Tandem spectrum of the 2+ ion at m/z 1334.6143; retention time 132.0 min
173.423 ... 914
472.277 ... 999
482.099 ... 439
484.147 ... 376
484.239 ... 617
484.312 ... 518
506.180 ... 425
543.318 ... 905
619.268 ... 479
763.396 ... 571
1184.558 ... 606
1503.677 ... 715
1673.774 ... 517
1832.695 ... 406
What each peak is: y4 (472.277); y5 (543.318); y14 (1503.677); y11 (1184.558); y7 (763.396); y16 (1673.774); b5 (619.268); b4 (506.180)
Sequence: FNEDIFTQGIGFDGSNYGYAPVEK
Probability: 0.90
PTMs: none | Monoisotopic mass: 2667.2129 Da | Precursor mass error: +0.4 ppm | Explained intensity: 61% | Backbone bonds with an ion: 8 of 23 | From protein: glutamine synthetase (glnA, C0CZ58) | Protein's organism: [Clostridium] asparagiforme | Neutral mass: 2667.214 Da | Order not fixed by the main ion series: F1-D4, F6-Q8, G9-I10, G11-D13, G14-Y17, G18-Y19, P21-K24

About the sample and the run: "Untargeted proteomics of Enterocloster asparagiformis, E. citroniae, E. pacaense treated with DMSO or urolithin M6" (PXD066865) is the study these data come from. Experimental condition: material: cell lysate; treatment: vehicle (DMSO); time: 4 h. The protein sample was treated with trypsin for digestion. Mass spectrometer used: Orbitrap Fusion.